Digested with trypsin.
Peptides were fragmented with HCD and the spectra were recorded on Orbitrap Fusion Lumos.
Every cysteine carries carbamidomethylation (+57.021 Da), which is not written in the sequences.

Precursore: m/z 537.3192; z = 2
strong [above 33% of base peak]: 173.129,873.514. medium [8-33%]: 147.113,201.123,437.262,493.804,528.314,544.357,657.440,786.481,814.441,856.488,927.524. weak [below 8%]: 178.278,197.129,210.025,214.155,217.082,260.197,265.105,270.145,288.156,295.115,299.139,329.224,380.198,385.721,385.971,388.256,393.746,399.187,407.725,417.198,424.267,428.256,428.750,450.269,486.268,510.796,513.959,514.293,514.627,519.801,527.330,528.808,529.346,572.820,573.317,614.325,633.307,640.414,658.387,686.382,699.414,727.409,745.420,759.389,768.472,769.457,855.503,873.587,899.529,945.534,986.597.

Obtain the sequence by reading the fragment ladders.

Precursor record: m/z 537.3192 | charge 2+ | neutral mass 1072.624 Da.

y ladder (C-terminus first), start = water + proton (19.018):
y1 147.113: +128.095 = K
y2 260.197: +113.084 = L/I
y3 388.256: +128.059 = Q
y4 544.357: +156.101 = R
y5 657.440: +113.083 = L/I
y6 786.481: +129.041 = E
y7 873.514: +87.033 = S
y8 986.597: +113.083 = L/I
Difference between MH+ and the last y ion: 87.03 = S

b series read N-terminus first; origin at a proton (1.007):
b2 201.123: +200.116 = a gap that fits L/I + S, or T + V (order open)
b3 288.156: +87.033 = S
b4 417.198: +129.042 = E
b6 686.382: +269.184 = a gap that fits L/I + R (order open)
b7 814.441: +128.059 = Q
b8 927.524: +113.083 = L/I
Last b -> MH+ - H2O (whole peptide): 128.10 = K

So the match is SLSEIRQLK, and its mass works out to 1072.624 Da. Caveat: nothing in these steps tells L from I.

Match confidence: almost certain
Labelled peaks: 147.113 -> y1 | 173.129 -> a2 | 201.123 -> b2 | 217.082 -> int. SE | 260.197 -> y2 | 270.145 -> b3-H2O | 288.156 -> b3 | 329.224 -> y5++ | 388.256 -> y3 | 393.746 -> y6++ | 399.187 -> b4-H2O | 407.725 -> b7++ | 417.198 -> b4 | 428.256 -> y7-H2O++ | 428.750 -> y7-NH3++ | 437.262 -> y7++ | 486.268 -> int. SEIR | 493.804 -> y8++ | 527.330 -> y4-NH3 | 528.314 -> prec-H2O++ | 528.808 -> prec-NH3++ | 544.357 -> y4 | 640.414 -> y5-NH3 | 657.440 -> y5 | 658.387 -> a6 | 686.382 -> b6 | 768.472 -> y6-H2O | 769.457 -> y6-NH3 | 786.481 -> y6 | 814.441 -> b7 | 855.503 -> y7-H2O | 856.488 -> y7-NH3 | 873.514 -> y7 | 899.529 -> a8 | 927.524 -> b8 | 986.597 -> y8